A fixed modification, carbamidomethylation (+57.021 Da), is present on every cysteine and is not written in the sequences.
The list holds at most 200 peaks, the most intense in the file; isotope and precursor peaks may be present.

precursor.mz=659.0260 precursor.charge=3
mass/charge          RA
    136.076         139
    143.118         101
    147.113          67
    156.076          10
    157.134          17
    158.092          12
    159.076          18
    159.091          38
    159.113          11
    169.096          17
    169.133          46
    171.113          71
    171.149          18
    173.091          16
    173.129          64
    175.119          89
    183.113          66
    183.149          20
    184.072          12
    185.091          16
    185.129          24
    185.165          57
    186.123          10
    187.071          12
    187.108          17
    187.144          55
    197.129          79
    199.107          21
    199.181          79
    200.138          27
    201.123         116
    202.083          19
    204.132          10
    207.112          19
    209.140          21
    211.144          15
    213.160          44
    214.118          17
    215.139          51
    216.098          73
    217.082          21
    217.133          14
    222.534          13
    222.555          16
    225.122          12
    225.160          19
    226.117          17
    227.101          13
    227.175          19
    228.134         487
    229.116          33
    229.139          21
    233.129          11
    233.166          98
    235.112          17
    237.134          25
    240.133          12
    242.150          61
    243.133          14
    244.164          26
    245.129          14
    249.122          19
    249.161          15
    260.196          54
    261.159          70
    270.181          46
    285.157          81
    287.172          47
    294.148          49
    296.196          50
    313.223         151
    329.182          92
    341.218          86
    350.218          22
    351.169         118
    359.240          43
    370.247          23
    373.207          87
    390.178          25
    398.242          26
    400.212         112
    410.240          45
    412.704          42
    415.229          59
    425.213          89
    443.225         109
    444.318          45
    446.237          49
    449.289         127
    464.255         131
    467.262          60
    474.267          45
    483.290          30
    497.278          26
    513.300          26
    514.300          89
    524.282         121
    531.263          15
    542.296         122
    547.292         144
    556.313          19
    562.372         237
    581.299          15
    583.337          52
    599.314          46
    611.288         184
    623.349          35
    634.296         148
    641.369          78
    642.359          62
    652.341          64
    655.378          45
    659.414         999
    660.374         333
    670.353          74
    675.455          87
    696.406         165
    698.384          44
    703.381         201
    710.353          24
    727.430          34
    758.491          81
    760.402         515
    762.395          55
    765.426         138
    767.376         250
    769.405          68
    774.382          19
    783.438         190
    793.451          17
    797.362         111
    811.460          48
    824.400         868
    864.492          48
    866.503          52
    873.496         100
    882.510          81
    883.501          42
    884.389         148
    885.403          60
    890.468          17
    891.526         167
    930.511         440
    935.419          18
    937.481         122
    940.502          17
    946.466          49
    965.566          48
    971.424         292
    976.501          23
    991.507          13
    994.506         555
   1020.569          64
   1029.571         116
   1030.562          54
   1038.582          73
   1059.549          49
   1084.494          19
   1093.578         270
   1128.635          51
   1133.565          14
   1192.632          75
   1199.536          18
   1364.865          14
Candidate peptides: {"GGLIGGSAGLVVGLGGVM(ox)LGM(ox)K": 0.99}
Calculated monoisotopic mass: 1974.0642 Da
Precursor mass error: -4.1 ppm
Intensity explained: 51%
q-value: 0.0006
From protein: HIG1 domain-containing protein (SMACR_05739, A0A8S8ZJX9)
Species: Sordaria macrospora
Measured neutral mass: 1974.056 Da
Annotated peaks:
* 147.113 = y1
* 294.148 = y2
* 351.169 = y3
* 464.255 = y4
* 611.288 = y5
* 710.353 = y6
* 767.376 = y7
* 824.400 = y8
* 412.704 = y8++
* 937.481 = y9
* 994.506 = y10
* 1093.578 = y11
* 547.292 = y11++
* 1192.632 = y12
* 228.134 = b3
* 341.218 = b4
* 398.242 = b5
* 542.296 = b7
* 670.353 = b9
* 783.438 = b10
* 882.510 = b11
* 1038.582 = b13
* 287.172 = y3-CH4SO
* 703.381 = y7-CH4SO
* 760.402 = y8-CH4SO
* 930.511 = y10-CH4SO
* 1029.571 = y11-CH4SO
* 524.282 = b7-H2O
* 652.341 = b9-H2O
* 765.426 = b10-H2O
* 864.492 = b11-H2O
* 200.138 = a3
* 313.223 = a4
* 370.247 = a5
* 514.300 = a7
* 642.359 = a9
* 143.118 = internal GL-CO
* 159.076 = internal SA
* 171.113 = internal GL
* 184.072 = internal GGS-H2O
* 185.165 = internal LV-CO
* 199.181 = internal LI-CO
* 202.083 = internal GGS
* 213.160 = internal LV
* 214.118 = internal GGV
* 216.098 = internal GSA
* 227.175 = internal LI
* 242.150 = internal AGL
* 270.181 = internal GLV
* 285.157 = internal GLGG
* 329.182 = internal SAGL
* 229.139 = b3 iso1

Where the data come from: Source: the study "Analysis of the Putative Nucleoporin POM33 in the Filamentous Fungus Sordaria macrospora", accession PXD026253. The sample is from Sordaria macrospora. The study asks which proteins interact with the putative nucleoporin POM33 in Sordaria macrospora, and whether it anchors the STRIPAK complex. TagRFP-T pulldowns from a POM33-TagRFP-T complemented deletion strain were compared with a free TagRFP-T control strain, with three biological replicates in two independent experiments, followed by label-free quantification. Conditions of this sample: material: mycelium; medium: biomalt maize medium (BMM), liquid; time: 3 days growth; extract: anti-TagRFP-T pulldown, in-gel tryptic digest. Digest: trypsin. MS/MS acquired on Q Exactive HF. Peaks come from MaxQuant's processed lists, in which most multiply charged fragments are given as 1+.